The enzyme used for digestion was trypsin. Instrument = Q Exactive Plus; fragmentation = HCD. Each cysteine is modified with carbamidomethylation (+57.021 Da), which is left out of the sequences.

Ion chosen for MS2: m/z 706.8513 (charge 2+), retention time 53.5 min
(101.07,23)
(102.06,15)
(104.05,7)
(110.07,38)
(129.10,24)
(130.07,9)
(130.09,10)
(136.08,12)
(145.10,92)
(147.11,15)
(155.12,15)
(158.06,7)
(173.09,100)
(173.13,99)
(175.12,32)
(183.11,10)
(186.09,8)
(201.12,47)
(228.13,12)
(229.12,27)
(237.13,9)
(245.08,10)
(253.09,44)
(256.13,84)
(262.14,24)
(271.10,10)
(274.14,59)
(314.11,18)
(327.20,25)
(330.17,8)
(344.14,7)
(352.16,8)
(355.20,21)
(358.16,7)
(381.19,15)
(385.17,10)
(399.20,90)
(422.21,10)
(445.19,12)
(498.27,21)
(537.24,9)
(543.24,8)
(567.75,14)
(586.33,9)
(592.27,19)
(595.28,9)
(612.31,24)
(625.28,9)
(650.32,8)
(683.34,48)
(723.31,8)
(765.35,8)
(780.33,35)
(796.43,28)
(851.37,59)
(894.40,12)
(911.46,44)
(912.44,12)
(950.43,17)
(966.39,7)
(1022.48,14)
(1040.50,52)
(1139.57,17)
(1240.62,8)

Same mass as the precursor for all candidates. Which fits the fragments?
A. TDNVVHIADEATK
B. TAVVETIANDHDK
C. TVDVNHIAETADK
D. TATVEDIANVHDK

D, that is, TATVEDIANVHDK.

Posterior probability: 0.99
Interpreted peaks:
b(2)	173.09
TV-28 internal	173.13
a(2)	145.10
y(3)	399.20
b(3)-18	256.13
b(3)	274.14
y(9)	1040.50
y(6)	683.34
TV internal	201.12
y(8)	911.46
HD internal	253.09
imm(H)	110.07
y(7)	796.43
VE internal	229.12
y(5)	612.31
y(1)-18	129.10
y(2)	262.14
b(4)-18	355.20
y(4)	498.27
y(10)	1139.57
y(3)-18	381.19
y(1)	147.11
imm(E)	102.06
TVED internal	445.19
TV-18 internal	183.11
y(1)-17	130.09
ANVH internal	422.21
ED internal	245.08
y(5)-17	595.28
VH internal	237.13
b(12)-17(2+)	625.28
AN internal	186.09
VHD internal	352.16
TVE internal	330.17
y(11)	1240.62
VED internal	344.14
EDI internal	358.16